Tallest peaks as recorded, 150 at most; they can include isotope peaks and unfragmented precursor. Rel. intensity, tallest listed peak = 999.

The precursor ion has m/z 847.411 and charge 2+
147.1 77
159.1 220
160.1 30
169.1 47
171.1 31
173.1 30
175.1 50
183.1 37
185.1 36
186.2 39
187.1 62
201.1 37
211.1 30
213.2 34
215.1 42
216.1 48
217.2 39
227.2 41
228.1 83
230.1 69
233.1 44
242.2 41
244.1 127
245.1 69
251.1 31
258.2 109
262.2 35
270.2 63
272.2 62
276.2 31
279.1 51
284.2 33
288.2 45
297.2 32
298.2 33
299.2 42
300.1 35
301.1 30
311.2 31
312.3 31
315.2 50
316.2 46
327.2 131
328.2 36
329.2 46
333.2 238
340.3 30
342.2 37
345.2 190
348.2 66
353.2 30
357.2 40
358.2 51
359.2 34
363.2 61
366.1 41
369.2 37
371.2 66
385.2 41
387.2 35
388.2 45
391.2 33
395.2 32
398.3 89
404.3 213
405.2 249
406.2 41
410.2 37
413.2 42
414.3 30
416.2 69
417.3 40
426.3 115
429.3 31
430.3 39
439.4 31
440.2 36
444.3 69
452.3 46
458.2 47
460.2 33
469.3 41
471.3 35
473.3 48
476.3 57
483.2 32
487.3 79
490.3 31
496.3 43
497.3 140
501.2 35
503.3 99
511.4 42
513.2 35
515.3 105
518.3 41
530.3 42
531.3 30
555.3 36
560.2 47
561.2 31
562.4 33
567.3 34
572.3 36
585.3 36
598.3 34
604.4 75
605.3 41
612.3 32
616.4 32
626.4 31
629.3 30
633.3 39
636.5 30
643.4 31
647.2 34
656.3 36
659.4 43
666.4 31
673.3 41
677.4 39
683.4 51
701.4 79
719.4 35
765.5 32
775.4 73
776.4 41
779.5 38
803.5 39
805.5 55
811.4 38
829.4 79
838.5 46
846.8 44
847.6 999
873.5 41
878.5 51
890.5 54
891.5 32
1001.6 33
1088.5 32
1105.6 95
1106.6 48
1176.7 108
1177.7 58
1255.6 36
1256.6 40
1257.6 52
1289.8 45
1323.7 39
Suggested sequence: C[Carbamidomethyl]PFLASQDGLELSEK
How sure: near certain
Alternatives: none
Molecular formula: C73H116N18O26S | Theoretical neutral mass: 1692.8029 Da | Bond coverage: 11 of 14 | Taxon: Trypanosoma brucei | Neutral mass: 1692.807 Da | Order taken from the database: C1-P2, S6-Q7, G9-L10
Peak assignments: 147.1 -> y1, 230.1 -> a2, 258.2 -> b2, 276.2 -> y2, 345.2 -> y3-H2O, 363.2 -> y3, 387.2 -> b3-H2O, 405.2 -> b3, 406.2 -> b3 isotope, 476.3 -> y4, 490.3 -> a4, 518.3 -> b4, 605.3 -> y5, 775.4 -> y7, 838.5 -> p-H2O++, 873.5 -> y8-NH3, 890.5 -> y8, 1088.5 -> y10-NH3, 1105.6 -> y10, 1106.6 -> y10 isotope, 1176.7 -> y11, 1177.7 -> y11 isotope, 1289.8 -> y12

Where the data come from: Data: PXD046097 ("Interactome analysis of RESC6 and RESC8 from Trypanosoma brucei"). The analysed material came from Trypanosoma brucei. Sample conditions: strain: procyclic form 29-13; material: mitochondrial extract; extract: streptavidin pulldown of biotinylated proteins; genotype: parental (no TurboID). Digestion: trypsin. Instrument: Orbitrap Fusion Lumos (fragmentation by HCD). MS2 resolution: low (0.5 m/z tolerance).